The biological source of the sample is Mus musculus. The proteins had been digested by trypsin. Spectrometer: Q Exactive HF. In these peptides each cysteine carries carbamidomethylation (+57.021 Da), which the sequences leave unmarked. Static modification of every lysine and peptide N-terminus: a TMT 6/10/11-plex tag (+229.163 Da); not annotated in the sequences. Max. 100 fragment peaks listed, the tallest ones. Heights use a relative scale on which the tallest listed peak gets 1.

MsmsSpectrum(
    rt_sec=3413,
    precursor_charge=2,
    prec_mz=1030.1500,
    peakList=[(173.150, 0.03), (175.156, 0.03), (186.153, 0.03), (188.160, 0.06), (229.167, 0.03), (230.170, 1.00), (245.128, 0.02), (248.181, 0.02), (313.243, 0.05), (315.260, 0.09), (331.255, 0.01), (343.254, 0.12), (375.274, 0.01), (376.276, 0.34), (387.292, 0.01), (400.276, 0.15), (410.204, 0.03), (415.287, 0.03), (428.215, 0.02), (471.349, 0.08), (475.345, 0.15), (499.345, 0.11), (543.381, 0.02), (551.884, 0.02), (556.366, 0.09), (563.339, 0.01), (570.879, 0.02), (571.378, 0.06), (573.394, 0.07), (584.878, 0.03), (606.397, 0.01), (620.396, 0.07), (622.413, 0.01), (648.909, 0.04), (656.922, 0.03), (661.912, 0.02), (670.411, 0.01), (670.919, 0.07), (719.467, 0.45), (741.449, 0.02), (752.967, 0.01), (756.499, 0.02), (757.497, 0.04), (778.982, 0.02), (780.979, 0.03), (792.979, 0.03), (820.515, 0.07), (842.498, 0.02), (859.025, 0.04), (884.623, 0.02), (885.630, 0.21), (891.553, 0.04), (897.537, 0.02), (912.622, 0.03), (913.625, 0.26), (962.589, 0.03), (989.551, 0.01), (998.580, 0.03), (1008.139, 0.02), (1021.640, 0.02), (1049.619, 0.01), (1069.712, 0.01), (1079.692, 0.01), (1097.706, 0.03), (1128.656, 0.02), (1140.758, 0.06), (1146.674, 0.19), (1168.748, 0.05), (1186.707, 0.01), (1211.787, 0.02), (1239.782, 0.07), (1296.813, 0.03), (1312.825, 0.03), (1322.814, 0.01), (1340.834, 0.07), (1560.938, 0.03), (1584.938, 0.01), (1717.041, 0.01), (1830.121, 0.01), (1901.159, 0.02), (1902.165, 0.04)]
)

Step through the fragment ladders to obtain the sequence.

With m/z 1030.1500 and charge 2+, the precursor has a neutral mass of 2058.285 Da.

Reading from the C-terminal end, the y series starts at water plus a proton (19.018):
y1 376.276: +357.258 = K(+229.16)
y2 475.345: +99.069 = V
y3 622.413: +147.068 = F
y4 719.467: +97.054 = P
y5 820.515: +101.048 = T
y6 891.553: +71.038 = A
y7 962.589: +71.036 = A
y8 1049.619: +87.030 = S
y9 1146.674: +97.055 = P
y ion 1717.041: +570.367 = a stretch of undetermined residues
From the last y ion up to MH+: 342.25 = L/I with the terminal +229.16

Reading the b ions from the N-terminus, with a proton (1.007) as the start:
b1 343.254: +342.247 = L/I with the terminal +229.16
b2 400.276: +57.022 = G
b3 499.345: +99.069 = V
b4 556.366: +57.021 = G
b5 913.625: +357.259 = K(+229.16)
b7 1097.706: +184.081 = possibly P + S
b8 1168.748: +71.042 = A
b9 1239.782: +71.034 = A
b10 1340.834: +101.052 = T

IGVGKPSAATPFVK is the matched peptide, and its calculated mass is 2058.281 Da. These steps cannot tell L from I.

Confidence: firm
Annotated peaks: {"230.170": "whole tag", "719.467": "y4", "376.276": "y1", "913.625": "b5", "885.630": "a5", "1146.674": "y9", "475.345": "y2", "400.276": "b2", "343.254": "b1", "499.345": "b3", "556.366": "b4", "315.260": "a1", "471.349": "a3", "670.919": "b10^2", "820.515": "y5", "1239.782": "b9", "1340.834": "b10", "620.396": "b9^2", "571.378": "int(GVGK)", "1140.758": "a8", "1168.748": "b8", "891.553": "y6", "859.025": "y13^2", "1097.706": "b7", "962.589": "y7", "584.878": "b8^2", "792.979": "b12^2", "415.287": "int(GK)", "780.979": "y11^2", "661.912": "b10-H2O^2", "1211.787": "a9", "1021.640": "precursor-NH3^2", "428.215": "int(PSAAT)", "245.128": "int(PF)", "1128.656": "y9-H2O", "1069.712": "a7", "387.292": "int(GK-CO)", "1717.041": "y13", "622.413": "y3", "1322.814": "b10-H2O", "1079.692": "b7-H2O", "1049.619": "y8"}